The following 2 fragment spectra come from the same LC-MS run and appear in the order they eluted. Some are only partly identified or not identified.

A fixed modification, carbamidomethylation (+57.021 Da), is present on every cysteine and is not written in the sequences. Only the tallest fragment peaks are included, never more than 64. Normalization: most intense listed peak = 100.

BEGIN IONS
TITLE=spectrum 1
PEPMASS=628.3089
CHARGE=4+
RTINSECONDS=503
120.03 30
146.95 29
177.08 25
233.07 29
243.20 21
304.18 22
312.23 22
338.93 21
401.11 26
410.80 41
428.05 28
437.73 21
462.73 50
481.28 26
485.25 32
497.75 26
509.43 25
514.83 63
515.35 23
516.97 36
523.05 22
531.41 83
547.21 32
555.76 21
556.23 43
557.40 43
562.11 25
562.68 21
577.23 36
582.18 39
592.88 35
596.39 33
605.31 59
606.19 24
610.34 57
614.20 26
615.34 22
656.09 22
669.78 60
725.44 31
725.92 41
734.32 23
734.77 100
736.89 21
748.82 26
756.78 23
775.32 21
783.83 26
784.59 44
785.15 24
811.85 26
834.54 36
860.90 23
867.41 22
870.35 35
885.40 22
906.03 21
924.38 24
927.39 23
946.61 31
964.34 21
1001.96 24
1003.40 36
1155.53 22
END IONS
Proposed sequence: none found

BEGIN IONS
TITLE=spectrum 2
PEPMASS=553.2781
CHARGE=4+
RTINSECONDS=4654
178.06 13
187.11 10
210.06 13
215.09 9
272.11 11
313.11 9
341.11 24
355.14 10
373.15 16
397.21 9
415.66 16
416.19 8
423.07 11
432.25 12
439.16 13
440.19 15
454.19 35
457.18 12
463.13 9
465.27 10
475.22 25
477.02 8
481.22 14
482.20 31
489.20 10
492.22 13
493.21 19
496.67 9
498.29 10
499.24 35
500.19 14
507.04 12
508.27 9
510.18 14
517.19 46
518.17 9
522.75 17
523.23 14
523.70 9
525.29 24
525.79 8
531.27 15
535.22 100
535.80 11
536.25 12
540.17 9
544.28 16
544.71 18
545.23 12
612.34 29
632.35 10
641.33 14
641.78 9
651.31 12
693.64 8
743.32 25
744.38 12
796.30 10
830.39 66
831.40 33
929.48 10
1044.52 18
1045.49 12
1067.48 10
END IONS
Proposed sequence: no confident match

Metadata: The sample analysed here came from Homo sapiens. The digestion used trypsin. Instrument and fragmentation method: Orbitrap Fusion Lumos, HCD. Fragment tolerance: 0.5 m/z.